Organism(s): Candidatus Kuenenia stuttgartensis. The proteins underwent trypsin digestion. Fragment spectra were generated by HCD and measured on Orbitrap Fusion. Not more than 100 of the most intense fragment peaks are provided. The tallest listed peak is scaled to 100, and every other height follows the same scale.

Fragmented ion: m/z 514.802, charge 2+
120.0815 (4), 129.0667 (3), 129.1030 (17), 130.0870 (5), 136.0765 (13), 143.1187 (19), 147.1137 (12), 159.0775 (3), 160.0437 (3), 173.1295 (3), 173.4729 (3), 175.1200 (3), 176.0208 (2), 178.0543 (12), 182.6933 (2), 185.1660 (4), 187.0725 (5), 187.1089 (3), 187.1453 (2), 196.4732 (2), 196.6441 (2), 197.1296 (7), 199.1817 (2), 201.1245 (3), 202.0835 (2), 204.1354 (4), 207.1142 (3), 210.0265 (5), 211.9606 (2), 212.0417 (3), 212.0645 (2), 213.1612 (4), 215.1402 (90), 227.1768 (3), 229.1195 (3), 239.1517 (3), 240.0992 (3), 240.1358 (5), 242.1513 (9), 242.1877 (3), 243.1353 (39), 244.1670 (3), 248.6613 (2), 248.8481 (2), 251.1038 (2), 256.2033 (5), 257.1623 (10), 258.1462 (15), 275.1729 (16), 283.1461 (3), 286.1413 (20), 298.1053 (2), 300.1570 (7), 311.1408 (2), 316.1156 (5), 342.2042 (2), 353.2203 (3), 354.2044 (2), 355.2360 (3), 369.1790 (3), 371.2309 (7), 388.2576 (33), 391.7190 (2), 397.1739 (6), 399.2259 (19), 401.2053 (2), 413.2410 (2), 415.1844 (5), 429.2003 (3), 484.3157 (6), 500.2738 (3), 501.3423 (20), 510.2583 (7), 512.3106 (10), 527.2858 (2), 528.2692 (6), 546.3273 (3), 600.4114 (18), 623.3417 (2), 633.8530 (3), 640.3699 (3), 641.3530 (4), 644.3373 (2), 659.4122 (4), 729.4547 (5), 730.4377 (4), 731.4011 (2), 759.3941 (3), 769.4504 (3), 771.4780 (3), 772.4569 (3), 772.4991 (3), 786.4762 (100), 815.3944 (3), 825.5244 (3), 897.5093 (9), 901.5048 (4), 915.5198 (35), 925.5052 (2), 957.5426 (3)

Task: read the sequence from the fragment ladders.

Precursor (2+) at m/z 514.802: neutral mass 1027.589 Da.

Start at 19.018 (water plus a proton) and follow the y series from the C-terminus:
y1 147.1137: +128.0959 = K
y2 275.1729: +128.0592 = Q
y3 388.2576: +113.0847 = L/I
y4 501.3423: +113.0847 = L/I
y5 600.4114: +99.0691 = V
y6 729.4547: +129.0433 = E
y7 786.4762: +57.0215 = G
y8 915.5198: +129.0436 = E
Remaining mass between the last y ion and MH+: 113.08 = L/I

b ladder from the N-terminus, baseline proton = 1.007:
b2 243.1353: +242.1280 = a gap consistent with E + L/I, or K + N
b3 300.1570: +57.0217 = G
b4 429.2003: +129.0433 = E
b5 528.2692: +99.0689 = V
b6 641.3530: +113.0838 = L/I
Interval from the last b ion to the full peptide (MH+ less H2O): 369.23 = a stretch that the mass alone does not identify

LEGEVILQK matches; calculated mass 1027.591 Da. The masses do not tell L from I, so that choice is not read from the ladders.

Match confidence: 99%
Peak assignments:
- 147.1137: y1
- 275.1729: y2
- 388.2576: y3
- 501.3423: y4
- 600.4114: y5
- 729.4547: y6
- 786.4762: y7
- 915.5198: y8
- 243.1353: b2
- 300.1570: b3
- 429.2003: b4
- 528.2692: b5
- 641.3530: b6
- 129.1030: y1-H2O
- 130.0870: y1-NH3
- 257.1623: y2-H2O
- 258.1462: y2-NH3
- 371.2309: y3-NH3
- 484.3157: y4-NH3
- 769.4504: y7-NH3
- 897.5093: y8-H2O
- 510.2583: b5-H2O
- 623.3417: b6-H2O
- 215.1402: a2
- 401.2053: a4
- 500.2738: a5
- 159.0775: internal EG-CO
- 185.1660: internal VI-CO
- 187.0725: internal EG
- 199.1817: internal IL-CO
- 201.1245: internal EV-CO
- 213.1612: internal VI
- 227.1768: internal IL
- 229.1195: internal EV
- 242.1513: internal LQ
- 286.1413: internal GEV
- 298.1053: internal EGE-H2O
- 316.1156: internal EGE
- 342.2042: internal EVI
- 355.2360: internal ILQ
- 399.2259: internal GEVI
- 415.1844: internal EGEV